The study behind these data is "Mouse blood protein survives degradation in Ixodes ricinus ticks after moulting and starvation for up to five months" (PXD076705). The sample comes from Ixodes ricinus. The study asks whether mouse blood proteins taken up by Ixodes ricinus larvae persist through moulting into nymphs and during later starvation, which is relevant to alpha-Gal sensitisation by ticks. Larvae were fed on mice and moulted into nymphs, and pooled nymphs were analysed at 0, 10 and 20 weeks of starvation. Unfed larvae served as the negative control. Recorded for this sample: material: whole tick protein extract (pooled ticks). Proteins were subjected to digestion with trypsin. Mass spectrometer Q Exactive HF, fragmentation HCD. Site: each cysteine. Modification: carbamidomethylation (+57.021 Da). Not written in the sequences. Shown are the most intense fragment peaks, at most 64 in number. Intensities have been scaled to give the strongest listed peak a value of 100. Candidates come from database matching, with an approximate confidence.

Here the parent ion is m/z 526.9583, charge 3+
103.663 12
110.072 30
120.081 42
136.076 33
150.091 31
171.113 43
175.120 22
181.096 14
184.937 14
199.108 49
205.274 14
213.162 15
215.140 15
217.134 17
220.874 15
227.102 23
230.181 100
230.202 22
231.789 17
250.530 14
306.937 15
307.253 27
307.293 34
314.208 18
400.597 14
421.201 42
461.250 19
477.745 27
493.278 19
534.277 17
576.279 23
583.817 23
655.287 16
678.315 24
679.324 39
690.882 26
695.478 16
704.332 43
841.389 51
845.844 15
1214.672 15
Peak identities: y1 +R at 175.12, y4 +SQA at 461.25, y5 +D at 576.28, y6 +Q at 704.33, y7 +H at 841.39, y7++ at 421.20, y8++ +L at 477.75, y9++ +L at 534.28, y10++ +V at 583.82, y12++ +TI at 690.88, y13+++ +P at 493.28, b2 +TP at 199.11, b2-H2O at 181.10, a2 at 171.11, internal IV at 213.16, internal TI at 215.14, internal TIV at 314.21, immonium H at 110.07
Peptide: TPTIVLLHQDSQAR
Probability: 99%
PTMs: none
Backbone bonds with an ion: 10 of 13
Organism: Ixodes ricinus
Precursor neutral mass: 1577.853 Da
Residues the ladder does not order: T3-I4, S11-A13